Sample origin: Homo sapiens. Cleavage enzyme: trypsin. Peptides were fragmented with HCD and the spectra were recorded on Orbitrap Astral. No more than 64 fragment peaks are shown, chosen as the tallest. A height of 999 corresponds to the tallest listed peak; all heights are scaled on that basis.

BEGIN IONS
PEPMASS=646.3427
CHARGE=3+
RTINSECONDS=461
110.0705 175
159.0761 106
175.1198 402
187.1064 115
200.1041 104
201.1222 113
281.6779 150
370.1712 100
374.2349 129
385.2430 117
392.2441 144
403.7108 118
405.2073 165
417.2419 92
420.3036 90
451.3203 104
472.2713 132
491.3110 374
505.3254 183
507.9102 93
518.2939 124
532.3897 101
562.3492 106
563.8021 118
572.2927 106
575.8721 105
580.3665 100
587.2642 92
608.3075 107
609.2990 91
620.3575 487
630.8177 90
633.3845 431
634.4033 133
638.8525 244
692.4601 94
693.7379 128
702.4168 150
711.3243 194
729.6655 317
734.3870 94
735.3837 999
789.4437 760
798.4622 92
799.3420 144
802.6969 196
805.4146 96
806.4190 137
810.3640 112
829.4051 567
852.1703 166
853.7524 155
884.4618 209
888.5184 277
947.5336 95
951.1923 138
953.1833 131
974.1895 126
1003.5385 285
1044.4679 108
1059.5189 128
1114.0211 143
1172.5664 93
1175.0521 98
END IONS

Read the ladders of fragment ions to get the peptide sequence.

A neutral mass of 1936.006 Da follows from the precursor at m/z 646.3427 with charge 3+.

Stepping through the y ions from the C-terminus, beginning from water plus a proton (19.018):
y1 175.1198: +156.1020 = R
y3 405.2073: +230.0875 = maybe E + T; order not shown
y4 518.2939: +113.0866 = L/I
y6 702.4168: +184.1229 = maybe A + L/I; order not shown
y7 789.4437: +87.0269 = S
y8 888.5184: +99.0747 = V
y9 1003.5385: +115.0201 = D
How far from the last y ion to MH+? 933.48 = unidentified residues

b series, N-terminal end first, starting from the mass of a proton (1.007):
b1 392.2441: +391.2368 = S with the terminal +304.21
b2 491.3110: +99.0669 = V
b3 620.3575: +129.0465 = E
b4 735.3837: +115.0262 = D
b5 806.4190: +71.0353 = A

Across the two ladders, b 806.4190 to the complement of y 1003.5385: 128.06 = Q

Combined: [+304.2071]-SVEDAQDVS(184.1229 Da)L(230.0875 Da)R. These steps give only the mass of each gap. L stands for leucine or isoleucine, which have the same mass.

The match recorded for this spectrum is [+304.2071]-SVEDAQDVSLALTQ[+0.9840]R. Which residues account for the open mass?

Gap 184.1229 -> LA (184.121)
Gap 230.0875 -> TQ[+0.9840] (230.090)
Whole peptide: calculated 1936.007 Da, measured 1936.006.

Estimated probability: 98%
Peak annotations:
  175.1198 y1
  405.2073 y3
  518.2939 y4
  702.4168 y6
  789.4437 y7
  888.5184 y8
  1003.5385 y9
  392.2441 b1
  491.3110 b2
  620.3575 b3
  735.3837 b4
  806.4190 b5
  572.2927 y5-NH3
  385.2430 internal-SLAL